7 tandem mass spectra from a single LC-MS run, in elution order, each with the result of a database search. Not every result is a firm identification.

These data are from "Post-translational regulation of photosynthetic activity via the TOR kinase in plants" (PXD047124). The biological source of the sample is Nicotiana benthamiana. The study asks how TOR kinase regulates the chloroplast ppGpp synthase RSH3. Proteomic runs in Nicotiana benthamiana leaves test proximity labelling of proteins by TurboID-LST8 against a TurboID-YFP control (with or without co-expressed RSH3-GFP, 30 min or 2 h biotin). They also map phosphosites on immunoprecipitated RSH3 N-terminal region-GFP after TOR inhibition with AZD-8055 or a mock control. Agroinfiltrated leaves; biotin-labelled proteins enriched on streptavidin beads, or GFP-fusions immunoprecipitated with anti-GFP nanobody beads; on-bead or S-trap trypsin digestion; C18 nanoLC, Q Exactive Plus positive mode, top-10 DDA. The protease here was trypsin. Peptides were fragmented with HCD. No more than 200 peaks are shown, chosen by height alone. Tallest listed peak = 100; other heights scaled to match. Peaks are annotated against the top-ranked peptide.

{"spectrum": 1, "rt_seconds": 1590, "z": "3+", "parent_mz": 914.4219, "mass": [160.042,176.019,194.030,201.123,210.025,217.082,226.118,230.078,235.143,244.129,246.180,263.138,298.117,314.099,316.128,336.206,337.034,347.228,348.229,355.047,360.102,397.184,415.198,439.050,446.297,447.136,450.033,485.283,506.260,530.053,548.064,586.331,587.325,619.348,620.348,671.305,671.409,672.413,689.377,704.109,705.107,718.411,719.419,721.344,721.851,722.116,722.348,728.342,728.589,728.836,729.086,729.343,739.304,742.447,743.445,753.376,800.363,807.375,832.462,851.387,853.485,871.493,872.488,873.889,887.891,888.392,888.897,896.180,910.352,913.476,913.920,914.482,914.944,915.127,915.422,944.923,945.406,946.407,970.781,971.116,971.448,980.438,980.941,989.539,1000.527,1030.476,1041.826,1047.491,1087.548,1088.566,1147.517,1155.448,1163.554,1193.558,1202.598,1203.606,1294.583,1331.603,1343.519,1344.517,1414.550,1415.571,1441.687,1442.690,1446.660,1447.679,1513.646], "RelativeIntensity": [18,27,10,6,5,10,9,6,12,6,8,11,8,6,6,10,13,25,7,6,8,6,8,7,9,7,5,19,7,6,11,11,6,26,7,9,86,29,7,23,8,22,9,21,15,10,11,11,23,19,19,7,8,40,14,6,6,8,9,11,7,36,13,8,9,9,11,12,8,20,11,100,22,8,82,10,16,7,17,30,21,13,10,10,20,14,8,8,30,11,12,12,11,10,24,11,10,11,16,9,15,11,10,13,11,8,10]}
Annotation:
m/z 246.18: y(2)
m/z 347.23: y(3)
m/z 446.30: y(4)
m/z 671.41: y(6)
m/z 336.21: y(6)^2
m/z 742.45: y(7)
m/z 871.49: y(8)
m/z 1000.53: y(9)
m/z 1087.55: y(10)
m/z 1202.60: y(11)
m/z 1446.66: y(13)
m/z 263.14: b(2)
m/z 506.26: b(4)
m/z 619.35: b(5)
m/z 718.41: b(6)
m/z 832.46: b(7)
m/z 1163.55: b(10)
m/z 1294.58: b(11)
m/z 853.49: y(8)-H2O
m/z 235.14: a(2)
m/z 360.10: int DED
m/z 447.14: int DEDS
m/z 348.23: y(3)+i
m/z 620.35: b(5)+i
m/z 672.41: y(6)+i
m/z 719.42: b(6)+i
m/z 743.45: y(7)+i
m/z 1203.61: y(11)+i
Assignment: VYDKIVNDDTMDEDSEEAPQVTVK at M+1
Match confidence: 99%
Elemental formula: C115H182N28O47S
Calculated monoisotopic mass: 2739.2433 Da

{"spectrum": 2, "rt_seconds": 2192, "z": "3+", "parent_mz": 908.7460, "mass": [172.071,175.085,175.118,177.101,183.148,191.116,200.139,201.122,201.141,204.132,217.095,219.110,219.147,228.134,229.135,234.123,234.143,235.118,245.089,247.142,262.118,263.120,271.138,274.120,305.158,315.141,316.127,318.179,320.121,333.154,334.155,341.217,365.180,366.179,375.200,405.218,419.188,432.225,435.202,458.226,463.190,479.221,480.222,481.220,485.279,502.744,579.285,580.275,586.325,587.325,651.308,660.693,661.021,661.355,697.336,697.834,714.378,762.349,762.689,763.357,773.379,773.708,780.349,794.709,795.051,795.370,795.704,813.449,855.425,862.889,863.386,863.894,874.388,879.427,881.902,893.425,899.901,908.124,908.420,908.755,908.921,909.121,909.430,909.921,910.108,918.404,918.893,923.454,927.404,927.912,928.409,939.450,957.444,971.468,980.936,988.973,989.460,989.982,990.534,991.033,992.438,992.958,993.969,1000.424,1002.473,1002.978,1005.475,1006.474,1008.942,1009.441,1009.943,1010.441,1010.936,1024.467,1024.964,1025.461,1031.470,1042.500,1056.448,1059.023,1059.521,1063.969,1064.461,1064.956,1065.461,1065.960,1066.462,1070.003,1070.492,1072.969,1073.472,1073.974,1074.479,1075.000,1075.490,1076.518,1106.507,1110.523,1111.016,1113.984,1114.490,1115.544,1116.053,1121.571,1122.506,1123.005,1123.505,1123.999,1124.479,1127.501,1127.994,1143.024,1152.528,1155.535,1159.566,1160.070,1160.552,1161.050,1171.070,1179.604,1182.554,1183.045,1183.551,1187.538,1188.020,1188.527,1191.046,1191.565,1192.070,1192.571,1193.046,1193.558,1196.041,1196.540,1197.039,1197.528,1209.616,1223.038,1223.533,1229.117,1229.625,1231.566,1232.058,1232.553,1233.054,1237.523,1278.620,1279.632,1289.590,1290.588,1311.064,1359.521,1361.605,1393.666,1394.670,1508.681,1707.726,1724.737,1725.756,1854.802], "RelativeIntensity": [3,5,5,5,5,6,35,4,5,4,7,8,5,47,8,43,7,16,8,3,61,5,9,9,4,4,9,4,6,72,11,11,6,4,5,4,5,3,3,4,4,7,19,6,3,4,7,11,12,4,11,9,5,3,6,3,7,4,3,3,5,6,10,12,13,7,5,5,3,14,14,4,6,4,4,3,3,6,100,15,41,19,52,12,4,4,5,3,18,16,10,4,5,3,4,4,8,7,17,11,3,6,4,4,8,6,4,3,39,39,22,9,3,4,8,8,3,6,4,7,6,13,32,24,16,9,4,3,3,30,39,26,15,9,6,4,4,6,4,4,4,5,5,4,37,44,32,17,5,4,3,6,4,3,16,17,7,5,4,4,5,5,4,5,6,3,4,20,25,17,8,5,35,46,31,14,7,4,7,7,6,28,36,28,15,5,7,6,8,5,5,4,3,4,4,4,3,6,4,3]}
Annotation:
m/z 234.14: y(2)
m/z 365.18: y(3)
m/z 479.22: y(4)
m/z 580.28: y(5)
m/z 651.31: y(6)
m/z 780.35: y(7)
m/z 893.43: y(8)
m/z 1278.62: y(12)
m/z 1393.67: y(13)
m/z 697.34: y(13)^2
m/z 1508.68: y(14)
m/z 862.89: y(16)^2
m/z 927.40: y(17)^2
m/z 1008.94: y(18)^2
m/z 1072.97: y(19)^2
m/z 1122.51: y(20)^2
m/z 1196.04: y(21)^2
m/z 1231.57: y(22)^2
m/z 262.12: b(2)
m/z 333.15: b(3)
m/z 480.22: b(4)
m/z 579.29: b(5)
m/z 762.35: y(7)-H2O
m/z 1707.73: y(16)-NH3
m/z 918.40: y(17)-H2O^2
m/z 918.89: y(17)-NH3^2
m/z 1000.42: y(18)-NH3^2
m/z 1064.46: y(19)-NH3^2
m/z 1187.54: y(21)-NH3^2
m/z 1223.04: y(22)-NH3^2
m/z 245.09: b(2)-NH3
m/z 315.14: b(3)-H2O
m/z 316.13: b(3)-NH3
m/z 463.19: b(4)-NH3
m/z 1063.97: b(19)-NH3^2
m/z 1113.98: b(20)-H2O^2
m/z 234.12: a(2)
m/z 305.16: a(3)
m/z 191.12: int FA-CO
m/z 200.14: int VQ-CO
m/z 219.11: int FA
m/z 219.15: int FV-CO
m/z 228.13: int VQ
m/z 247.14: int FV
m/z 318.18: int AFV
m/z 366.18: int FAF
m/z 375.20: int FVQ
m/z 201.14: int VQ-CO+i
m/z 229.14: int VQ+i
m/z 263.12: b(2)+i
m/z 334.16: b(3)+i
m/z 697.83: y(13)^2+i
m/z 763.36: y(7)-H2O+i
m/z 863.39: y(16)^2+i
m/z 863.89: y(16)^2+2i
m/z 927.91: y(17)^2+i
m/z 928.41: y(17)^2+2i
m/z 1009.44: y(18)^2+i
m/z 1009.94: y(18)^2+2i
m/z 1010.44: y(18)^2+3i
m/z 1064.96: y(19)-NH3^2+i
m/z 1065.46: y(19)-NH3^2+2i
m/z 1065.96: y(19)-NH3^2+3i
m/z 1073.47: y(19)^2+i
m/z 1073.97: y(19)^2+2i
m/z 1074.48: y(19)^2+3i
m/z 1114.49: b(20)-H2O^2+i
m/z 1123.01: y(20)^2+i
m/z 1123.51: y(20)^2+2i
m/z 1124.00: y(20)^2+3i
m/z 1196.54: y(21)^2+i
m/z 1197.04: y(21)^2+2i
m/z 1223.53: y(22)-NH3^2+i
m/z 1232.06: y(22)^2+i
m/z 1232.55: y(22)^2+2i
m/z 1233.05: y(22)^2+3i
m/z 1279.63: y(12)+i
m/z 1394.67: y(13)+i
Assignment: NFAFVQYESEDDASRALEATNMSK at M+1
Match confidence: 99%
Elemental formula: C116H175N31O43S
Calculated monoisotopic mass: 2722.2181 Da

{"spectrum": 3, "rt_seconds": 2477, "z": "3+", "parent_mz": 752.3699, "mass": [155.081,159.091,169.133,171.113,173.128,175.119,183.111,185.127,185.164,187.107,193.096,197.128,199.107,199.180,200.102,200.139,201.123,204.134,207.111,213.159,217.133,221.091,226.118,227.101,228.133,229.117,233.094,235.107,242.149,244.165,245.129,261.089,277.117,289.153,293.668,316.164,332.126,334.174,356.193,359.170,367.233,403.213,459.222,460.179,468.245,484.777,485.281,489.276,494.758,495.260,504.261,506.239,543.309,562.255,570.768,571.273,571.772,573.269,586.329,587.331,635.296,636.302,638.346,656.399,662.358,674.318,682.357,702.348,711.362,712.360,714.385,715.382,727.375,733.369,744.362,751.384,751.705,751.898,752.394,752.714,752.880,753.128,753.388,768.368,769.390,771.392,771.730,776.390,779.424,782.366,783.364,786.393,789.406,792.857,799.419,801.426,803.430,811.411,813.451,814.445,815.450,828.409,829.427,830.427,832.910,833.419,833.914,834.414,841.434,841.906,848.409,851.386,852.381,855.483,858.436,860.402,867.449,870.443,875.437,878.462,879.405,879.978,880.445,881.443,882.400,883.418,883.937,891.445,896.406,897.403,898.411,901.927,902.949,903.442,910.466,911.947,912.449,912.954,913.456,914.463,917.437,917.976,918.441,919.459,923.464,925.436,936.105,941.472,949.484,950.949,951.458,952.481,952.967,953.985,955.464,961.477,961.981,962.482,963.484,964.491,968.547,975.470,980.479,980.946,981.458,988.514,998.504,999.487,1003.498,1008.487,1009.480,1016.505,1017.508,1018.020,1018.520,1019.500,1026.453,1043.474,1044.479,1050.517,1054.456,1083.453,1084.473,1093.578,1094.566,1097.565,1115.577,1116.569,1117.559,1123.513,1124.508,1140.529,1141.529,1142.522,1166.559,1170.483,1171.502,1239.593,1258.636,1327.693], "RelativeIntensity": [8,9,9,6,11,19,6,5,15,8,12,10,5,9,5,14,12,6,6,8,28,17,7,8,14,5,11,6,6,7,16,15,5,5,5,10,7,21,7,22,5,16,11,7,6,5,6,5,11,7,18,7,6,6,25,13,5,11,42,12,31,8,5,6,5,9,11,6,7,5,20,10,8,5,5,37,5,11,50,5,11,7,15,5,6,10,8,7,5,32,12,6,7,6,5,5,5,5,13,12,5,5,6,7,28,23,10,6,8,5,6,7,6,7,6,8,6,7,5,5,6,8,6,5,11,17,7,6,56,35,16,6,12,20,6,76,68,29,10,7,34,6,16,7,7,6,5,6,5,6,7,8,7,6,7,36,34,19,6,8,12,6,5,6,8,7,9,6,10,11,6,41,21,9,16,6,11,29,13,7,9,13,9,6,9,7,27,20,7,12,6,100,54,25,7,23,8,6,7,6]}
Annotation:
m/z 175.12: y(1)
m/z 403.21: y(3)
m/z 504.26: y(4)
m/z 635.30: y(5)
m/z 782.37: y(6)
m/z 896.41: y(7)
m/z 1043.47: y(8)
m/z 1140.53: y(9)
m/z 570.77: y(9)^2
m/z 1239.59: y(10)
m/z 674.32: b(6)
m/z 917.44: b(8)
m/z 459.22: b(8)^2
m/z 1016.51: b(9)
m/z 1115.58: b(10)
m/z 975.47: b(17)^2
m/z 1026.45: y(8)-NH3
m/z 1123.51: y(9)-NH3
m/z 562.26: y(9)-NH3^2
m/z 227.10: b(2)-CH4SO
m/z 998.50: b(9)-H2O
m/z 999.49: b(9)-NH3
m/z 1097.57: b(10)-H2O
m/z 988.51: a(9)
m/z 359.17: int PFN
m/z 506.24: int PFNF
m/z 571.27: y(9)^2+i
m/z 571.77: y(9)^2+2i
m/z 636.30: y(5)+i
m/z 783.36: y(6)+i
m/z 897.40: y(7)+i
m/z 898.41: y(7)+2i
m/z 918.44: b(8)+i
m/z 1017.51: b(9)+i
m/z 1018.52: b(9)+2i
m/z 1044.48: y(8)+i
m/z 1124.51: y(9)-NH3+i
m/z 1141.53: y(9)+i
Assignment: M[+15.9949]E[+14.0157]AQLAKDVVPFNFMTPMR
Match confidence: 55%
Other candidates: M[+15.9949]EAQLAKD[+14.0157]VVPFNFMTPMR (prob. 20%); M[+15.9949]EAQLAK[+14.0157]DVVPFNFMTPMR (prob. 10%)
Too few site-determining ions to place the modification firmly.

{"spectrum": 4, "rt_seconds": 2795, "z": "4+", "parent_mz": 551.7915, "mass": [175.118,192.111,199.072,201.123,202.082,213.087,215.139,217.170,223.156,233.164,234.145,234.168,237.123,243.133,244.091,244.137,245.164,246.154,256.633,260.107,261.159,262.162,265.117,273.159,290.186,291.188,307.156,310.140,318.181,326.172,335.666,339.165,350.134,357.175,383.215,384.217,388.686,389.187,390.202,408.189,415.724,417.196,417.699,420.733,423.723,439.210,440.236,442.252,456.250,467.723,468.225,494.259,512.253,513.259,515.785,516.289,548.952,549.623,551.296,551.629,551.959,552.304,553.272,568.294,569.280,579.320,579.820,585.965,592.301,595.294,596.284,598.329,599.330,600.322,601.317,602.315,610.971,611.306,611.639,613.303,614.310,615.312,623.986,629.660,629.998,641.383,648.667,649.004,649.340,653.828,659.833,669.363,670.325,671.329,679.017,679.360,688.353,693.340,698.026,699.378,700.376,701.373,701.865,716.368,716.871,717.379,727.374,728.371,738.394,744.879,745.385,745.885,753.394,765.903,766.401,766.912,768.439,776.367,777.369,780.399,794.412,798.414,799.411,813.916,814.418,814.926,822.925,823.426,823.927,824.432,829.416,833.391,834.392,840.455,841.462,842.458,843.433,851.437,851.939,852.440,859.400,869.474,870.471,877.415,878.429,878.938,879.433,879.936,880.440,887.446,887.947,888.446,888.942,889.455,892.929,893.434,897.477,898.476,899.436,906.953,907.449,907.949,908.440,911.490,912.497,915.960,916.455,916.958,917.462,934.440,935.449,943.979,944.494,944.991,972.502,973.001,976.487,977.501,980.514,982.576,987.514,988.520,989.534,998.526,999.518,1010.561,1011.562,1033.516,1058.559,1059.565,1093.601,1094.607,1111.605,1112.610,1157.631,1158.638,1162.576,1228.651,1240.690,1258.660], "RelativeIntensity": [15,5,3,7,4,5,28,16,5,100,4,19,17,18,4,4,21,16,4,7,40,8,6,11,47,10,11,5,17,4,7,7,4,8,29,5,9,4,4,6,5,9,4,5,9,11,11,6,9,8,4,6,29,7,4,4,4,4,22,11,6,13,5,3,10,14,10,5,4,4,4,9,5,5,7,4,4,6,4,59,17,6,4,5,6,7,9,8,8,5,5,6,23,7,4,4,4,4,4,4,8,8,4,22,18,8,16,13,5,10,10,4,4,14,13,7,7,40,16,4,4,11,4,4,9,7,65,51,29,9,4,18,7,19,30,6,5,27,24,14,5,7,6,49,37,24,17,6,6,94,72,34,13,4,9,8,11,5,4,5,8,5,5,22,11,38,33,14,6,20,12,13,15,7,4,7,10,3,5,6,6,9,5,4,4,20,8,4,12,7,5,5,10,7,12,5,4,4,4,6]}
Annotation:
m/z 175.12: y(1)
m/z 246.15: y(2)
m/z 383.22: y(3)
m/z 192.11: y(3)^2
m/z 512.25: y(4)
m/z 256.63: y(4)^2
m/z 613.30: y(5)
m/z 307.16: y(5)^2
m/z 776.37: y(6)
m/z 388.69: y(6)^2
m/z 877.42: y(7)
m/z 439.21: y(7)^2
m/z 976.49: y(8)
m/z 326.17: y(8)^3
m/z 659.83: y(11)^2
m/z 716.37: y(12)^2
m/z 765.90: y(13)^2
m/z 822.93: y(14)^2
m/z 548.95: y(14)^3
m/z 887.45: y(15)^2
m/z 943.98: y(16)^2
m/z 629.66: y(16)^3
m/z 318.18: b(2)
m/z 1157.63: b(9)
m/z 579.32: b(9)^2
m/z 1228.65: b(10)
m/z 595.29: y(5)-H2O
m/z 596.28: y(5)-NH3
m/z 859.40: y(7)-H2O
m/z 813.92: y(14)-H2O^2
m/z 814.42: y(14)-NH3^2
m/z 878.43: y(15)-H2O^2
m/z 869.47: b(7)-NH3
m/z 290.19: a(2)
m/z 201.12: int VT
m/z 215.14: int LE-CO
m/z 233.16: int FL-CO
m/z 237.12: int TY-CO
m/z 243.13: int LE
m/z 244.09: int EN
m/z 261.16: int FL
m/z 265.12: int TY
m/z 339.17: int LEN-H2O
m/z 357.18: int LEN
m/z 390.20: int FLE
m/z 234.17: int FL-CO+i
m/z 244.14: int LE+i
m/z 262.16: int FL+i
m/z 291.19: a(2)+i
m/z 384.22: y(3)+i
m/z 389.19: y(6)^2+i
m/z 513.26: y(4)+i
m/z 579.82: b(9)^2+i
m/z 614.31: y(5)+i
m/z 615.31: y(5)+2i
m/z 630.00: y(16)^3+i
m/z 716.87: y(12)^2+i
m/z 717.38: y(12)^2+2i
m/z 766.40: y(13)^2+i
m/z 777.37: y(6)+i
m/z 814.93: y(14)-NH3^2+i
m/z 823.43: y(14)^2+i
m/z 823.93: y(14)^2+2i
m/z 824.43: y(14)^2+3i
m/z 870.47: b(7)-NH3+i
m/z 878.94: y(15)-H2O^2+i
m/z 879.43: y(15)-H2O^2+2i
m/z 879.94: y(15)-H2O^2+3i
m/z 887.95: y(15)^2+i
m/z 888.45: y(15)^2+2i
m/z 888.94: y(15)^2+3i
m/z 1158.64: b(9)+i
Assignment: [+57.0215]-IFLENVIRDAVTYTEHAR
Match confidence: 50%
Other candidates: IFLE[+57.0215]NVIRDAVTYTEHAR (prob. 5%)
Too few site-determining ions to place the modification firmly.

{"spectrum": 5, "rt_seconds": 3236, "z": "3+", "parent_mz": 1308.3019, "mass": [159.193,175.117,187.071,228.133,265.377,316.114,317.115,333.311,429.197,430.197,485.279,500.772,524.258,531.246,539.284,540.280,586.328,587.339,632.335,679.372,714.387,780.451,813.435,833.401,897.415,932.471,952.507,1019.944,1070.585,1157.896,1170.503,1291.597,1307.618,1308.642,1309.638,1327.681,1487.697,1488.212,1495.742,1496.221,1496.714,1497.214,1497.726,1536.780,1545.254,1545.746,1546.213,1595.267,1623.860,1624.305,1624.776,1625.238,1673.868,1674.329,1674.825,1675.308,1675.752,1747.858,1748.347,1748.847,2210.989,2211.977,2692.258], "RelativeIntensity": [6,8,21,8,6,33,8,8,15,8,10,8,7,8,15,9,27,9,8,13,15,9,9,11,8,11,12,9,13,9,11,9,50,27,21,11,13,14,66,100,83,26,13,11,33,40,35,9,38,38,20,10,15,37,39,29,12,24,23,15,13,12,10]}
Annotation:
m/z 539.28: y(5)
m/z 1170.50: y(12)
m/z 1496.22: y(29)^2
m/z 1595.27: y(31)^2
m/z 1674.33: y(33)^2
m/z 1747.86: y(34)^2
m/z 187.07: b(2)
m/z 316.11: b(3)
m/z 429.20: b(4)
m/z 833.40: b(8)
m/z 932.47: b(9)
m/z 1327.68: b(25)^2
m/z 1487.70: y(29)-NH3^2
m/z 317.12: b(3)+i
m/z 430.20: b(4)+i
m/z 1496.71: y(29)^2+i
m/z 1497.21: y(29)^2+2i
m/z 1497.73: y(29)^2+3i
m/z 1674.83: y(33)^2+i
m/z 1748.35: y(34)^2+i
m/z 1748.85: y(34)^2+2i
Assignment: GEELFTGVVPILVELDGDVN[+0.9840]GHKFSVSGEGEGDATYGK
Match confidence: 55%

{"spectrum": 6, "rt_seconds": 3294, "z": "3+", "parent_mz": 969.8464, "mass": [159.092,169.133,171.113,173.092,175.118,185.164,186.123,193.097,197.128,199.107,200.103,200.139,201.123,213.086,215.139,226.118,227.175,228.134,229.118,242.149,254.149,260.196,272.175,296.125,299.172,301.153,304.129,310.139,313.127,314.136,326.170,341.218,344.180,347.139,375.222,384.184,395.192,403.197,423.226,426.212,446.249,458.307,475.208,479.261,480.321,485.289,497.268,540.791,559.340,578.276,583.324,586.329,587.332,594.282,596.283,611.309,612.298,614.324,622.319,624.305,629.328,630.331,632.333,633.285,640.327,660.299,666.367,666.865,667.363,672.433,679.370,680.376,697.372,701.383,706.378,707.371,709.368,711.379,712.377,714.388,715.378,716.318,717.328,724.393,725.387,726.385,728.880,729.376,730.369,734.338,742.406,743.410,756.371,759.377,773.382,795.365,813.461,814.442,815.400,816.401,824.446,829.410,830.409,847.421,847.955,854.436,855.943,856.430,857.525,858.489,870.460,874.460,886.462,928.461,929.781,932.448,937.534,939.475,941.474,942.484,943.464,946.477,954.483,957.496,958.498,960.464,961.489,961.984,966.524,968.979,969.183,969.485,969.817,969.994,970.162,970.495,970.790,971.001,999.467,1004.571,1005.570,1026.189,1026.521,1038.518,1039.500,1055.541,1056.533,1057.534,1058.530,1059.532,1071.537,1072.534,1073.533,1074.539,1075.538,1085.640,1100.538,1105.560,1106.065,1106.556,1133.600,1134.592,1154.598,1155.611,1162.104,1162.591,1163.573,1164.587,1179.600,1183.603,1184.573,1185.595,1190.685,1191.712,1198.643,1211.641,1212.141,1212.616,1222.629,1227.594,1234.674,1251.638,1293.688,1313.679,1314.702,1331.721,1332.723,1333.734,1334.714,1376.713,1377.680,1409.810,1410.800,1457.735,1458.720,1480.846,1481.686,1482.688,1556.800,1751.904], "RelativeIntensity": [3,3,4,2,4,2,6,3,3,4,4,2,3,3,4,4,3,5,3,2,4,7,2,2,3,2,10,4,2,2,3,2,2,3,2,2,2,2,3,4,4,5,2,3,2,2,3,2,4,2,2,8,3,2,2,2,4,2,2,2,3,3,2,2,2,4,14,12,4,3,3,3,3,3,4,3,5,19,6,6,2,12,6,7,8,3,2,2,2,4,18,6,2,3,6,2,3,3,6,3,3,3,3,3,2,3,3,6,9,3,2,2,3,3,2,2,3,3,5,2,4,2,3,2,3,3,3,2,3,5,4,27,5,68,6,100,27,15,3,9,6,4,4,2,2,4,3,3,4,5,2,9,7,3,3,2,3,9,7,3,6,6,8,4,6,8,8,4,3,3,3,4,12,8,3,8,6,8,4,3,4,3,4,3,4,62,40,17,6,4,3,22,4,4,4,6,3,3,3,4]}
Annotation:
m/z 260.20: y(2)
m/z 375.22: y(3)
m/z 559.34: y(5)
m/z 672.43: y(6)
m/z 857.53: y(8)
m/z 1004.57: y(9)
m/z 1133.60: y(10)
m/z 1234.67: y(11)
m/z 1331.72: y(12)
m/z 666.37: y(12)^2
m/z 847.96: y(15)^2
m/z 1751.90: y(16)
m/z 200.10: b(3)
m/z 301.15: b(4)
m/z 629.33: b(7)
m/z 742.41: b(8)
m/z 954.48: b(10)
m/z 1055.54: b(11)
m/z 1154.60: b(12)
m/z 1211.64: b(13)
m/z 1314.70: y(12)-NH3
m/z 707.37: y(13)-NH3^2
m/z 384.18: b(5)-H2O
m/z 497.27: b(6)-H2O
m/z 611.31: b(7)-H2O
m/z 612.30: b(7)-NH3
m/z 724.39: b(8)-H2O
m/z 725.39: b(8)-NH3
m/z 1038.52: b(11)-NH3
m/z 1457.74: b(15)-H2O
m/z 1458.72: b(15)-NH3
m/z 1556.80: b(16)-H2O
m/z 296.13: int PDT-H2O
m/z 299.17: int GQL
m/z 314.14: int PDT
m/z 326.17: int IPD
m/z 341.22: int LNI
m/z 633.29: int PDTVGY
m/z 660.30: int PTEFGQ
m/z 630.33: b(7)+i
m/z 666.87: y(12)^2+i
m/z 667.36: y(12)^2+2i
m/z 726.39: b(8)-NH3+i
m/z 743.41: b(8)+i
m/z 1005.57: y(9)+i
m/z 1155.61: b(12)+i
m/z 1332.72: y(12)+i
m/z 1333.73: y(12)+2i
Assignment: AGATTLNIPDTVGYTVPTEFGQLIADIK at M+2
Match confidence: 99%
Elemental formula: C131H209N31O43
Calculated monoisotopic mass: 2904.5121 Da

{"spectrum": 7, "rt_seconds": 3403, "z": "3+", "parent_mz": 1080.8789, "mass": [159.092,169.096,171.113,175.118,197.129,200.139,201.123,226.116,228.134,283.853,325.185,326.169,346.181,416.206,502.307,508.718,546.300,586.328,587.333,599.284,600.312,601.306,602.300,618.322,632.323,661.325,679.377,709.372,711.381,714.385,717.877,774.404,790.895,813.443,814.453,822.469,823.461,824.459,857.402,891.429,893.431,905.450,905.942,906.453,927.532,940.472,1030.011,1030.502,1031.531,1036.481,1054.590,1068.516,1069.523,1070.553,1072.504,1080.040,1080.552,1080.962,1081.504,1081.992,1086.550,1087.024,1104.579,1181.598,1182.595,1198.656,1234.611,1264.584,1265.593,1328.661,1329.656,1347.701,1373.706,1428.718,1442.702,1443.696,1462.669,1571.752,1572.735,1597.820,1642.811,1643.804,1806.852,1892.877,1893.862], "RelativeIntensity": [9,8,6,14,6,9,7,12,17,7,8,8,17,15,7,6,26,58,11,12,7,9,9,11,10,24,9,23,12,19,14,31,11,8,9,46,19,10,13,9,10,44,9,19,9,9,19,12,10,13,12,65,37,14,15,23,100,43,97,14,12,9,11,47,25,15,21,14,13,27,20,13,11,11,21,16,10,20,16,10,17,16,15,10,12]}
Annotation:
m/z 175.12: y(1)
m/z 346.18: y(3)
m/z 546.30: y(5)
m/z 661.33: y(6)
m/z 774.40: y(7)
m/z 905.45: y(8)
m/z 1068.52: y(9)
m/z 1181.60: y(10)
m/z 1328.66: y(11)
m/z 1442.70: y(12)
m/z 1571.75: y(13)
m/z 1642.81: y(14)
m/z 1892.88: y(16)
m/z 416.21: b(4)
m/z 709.37: b(7)
m/z 822.47: b(8)
m/z 1234.61: b(12)
m/z 1347.70: b(13)
m/z 717.88: b(14)^2
m/z 1597.82: b(15)
m/z 1030.01: b(19)^2
m/z 1086.55: b(20)^2
m/z 790.90: b(15)-NH3^2
m/z 171.11: int LG
m/z 197.13: int PV
m/z 200.14: int NL-CO
m/z 201.12: int LS
m/z 228.13: int NL
m/z 906.45: y(8)+i
m/z 1069.52: y(9)+i
m/z 1182.60: y(10)+i
m/z 1329.66: y(11)+i
m/z 1443.70: y(12)+i
m/z 1643.80: y(14)+i
Assignment: MAGRPPVLPSNNLSYAENFLYMLDSLGNR at M+1
Match confidence: 90%
Elemental formula: C143H223N39O43S2
Calculated monoisotopic mass: 3238.5903 Da